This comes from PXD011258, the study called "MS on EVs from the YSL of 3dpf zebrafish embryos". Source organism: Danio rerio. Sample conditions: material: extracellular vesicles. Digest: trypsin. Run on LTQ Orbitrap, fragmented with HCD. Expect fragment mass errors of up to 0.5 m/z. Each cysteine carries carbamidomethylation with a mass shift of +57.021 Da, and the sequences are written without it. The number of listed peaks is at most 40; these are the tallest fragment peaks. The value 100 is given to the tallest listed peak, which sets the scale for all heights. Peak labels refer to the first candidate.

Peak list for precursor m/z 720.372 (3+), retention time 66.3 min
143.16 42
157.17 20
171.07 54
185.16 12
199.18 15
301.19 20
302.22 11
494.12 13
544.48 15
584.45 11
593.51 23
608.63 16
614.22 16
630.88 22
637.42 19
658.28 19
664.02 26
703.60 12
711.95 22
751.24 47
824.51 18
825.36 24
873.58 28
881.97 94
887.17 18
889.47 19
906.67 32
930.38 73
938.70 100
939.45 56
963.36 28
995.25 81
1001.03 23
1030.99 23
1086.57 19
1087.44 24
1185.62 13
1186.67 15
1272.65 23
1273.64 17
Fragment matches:
938.70,y17(2+)
995.25,y18(2+)
930.38,b17(2+)
171.07,b2
751.24,y14(2+)
143.16,a2
873.58,b16(2+)
664.02,y18(3+)
1030.99,y19(2+)
1272.65,y12
593.51,y11(2+)
301.19,y3
1086.57,y10
887.17,b8
824.51,y15(2+)
1273.64,y12+i
1185.62,y11
494.12,b5-H2O or y9(2+)
584.45,y11-H2O(2+)
First choice: VAINNM[+15.9949]DLSVVDKDQSIGPK
How sure: 99%
Runners-up: nothing close
PTMs: oxidation on M6
Molecular formula: C91H155N25O33S
Theoretical neutral mass: 2158.0940 Da
Intensity explained: 56%
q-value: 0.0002
From protein: Dolichyl-diphosphooligosaccharide--protein glycosyltransferase subunit 2 isoform X1 (rpn2, A0AC58GPH3)
Protein positions: 371-390